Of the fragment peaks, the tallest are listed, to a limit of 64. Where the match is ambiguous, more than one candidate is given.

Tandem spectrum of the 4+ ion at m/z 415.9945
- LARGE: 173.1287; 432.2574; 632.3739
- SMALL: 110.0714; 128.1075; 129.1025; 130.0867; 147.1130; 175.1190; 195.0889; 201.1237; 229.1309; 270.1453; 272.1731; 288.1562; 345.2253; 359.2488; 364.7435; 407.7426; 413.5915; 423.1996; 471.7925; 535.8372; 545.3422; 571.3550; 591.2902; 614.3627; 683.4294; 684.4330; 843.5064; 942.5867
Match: HGIDPAKVDAIRAGLK
Confidence: very likely, 90%
Next best: n/a
Theoretical neutral mass: 1659.9420 Da | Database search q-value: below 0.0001 | Protein's organism: Methanococcus maripaludis | Order taken from the database: H1-G2, I3-D4, A10-L15
Marked peaks:
- 110.07: Imm-H
- 129.10: y1-H2O
- 130.09: y1-NH3
- 147.11: y1
- 195.09: b2
- 364.74: y7++
- 413.59: y12+++
- 423.20: b4
- 471.79: y9++
- 535.84: y10++
- 571.36: y11++
- 591.29: b6
- 843.51: y8

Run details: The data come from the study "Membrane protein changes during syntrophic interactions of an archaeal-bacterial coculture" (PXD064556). The study's record names Nitratidesulfovibrio vulgaris str. Hildenborough and Methanococcus maripaludis S2. Sample conditions: treatment: monoculture; material: whole cells; medium: CCMA medium, anaerobic, 37 °C; time: stationary phase. The sample was digested using trypsin. Note that the data were acquired on Orbitrap Exploris 480 with HCD fragmentation.